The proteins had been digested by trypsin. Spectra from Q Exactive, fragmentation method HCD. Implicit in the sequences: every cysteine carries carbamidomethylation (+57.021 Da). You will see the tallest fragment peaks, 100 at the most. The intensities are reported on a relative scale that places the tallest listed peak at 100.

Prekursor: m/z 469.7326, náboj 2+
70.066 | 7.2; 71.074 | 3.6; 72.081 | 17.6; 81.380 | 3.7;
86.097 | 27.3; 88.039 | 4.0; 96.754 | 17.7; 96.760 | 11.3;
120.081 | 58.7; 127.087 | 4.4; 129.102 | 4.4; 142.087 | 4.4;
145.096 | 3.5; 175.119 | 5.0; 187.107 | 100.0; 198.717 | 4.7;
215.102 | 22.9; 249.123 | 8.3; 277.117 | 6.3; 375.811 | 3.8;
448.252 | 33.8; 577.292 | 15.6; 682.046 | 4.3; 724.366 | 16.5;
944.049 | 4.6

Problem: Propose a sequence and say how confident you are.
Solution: DVFETATR
ID confidence: firm

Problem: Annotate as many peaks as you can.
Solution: {"y1": 175.119, "y4": 448.252, "y5": 577.292, "y6": 724.366, "b2": 215.102, "a1": 88.039, "a2": 187.107, "internal-FE-28": 249.123, "internal-FE": 277.117, "imm. V": 72.081, "imm. F": 120.081}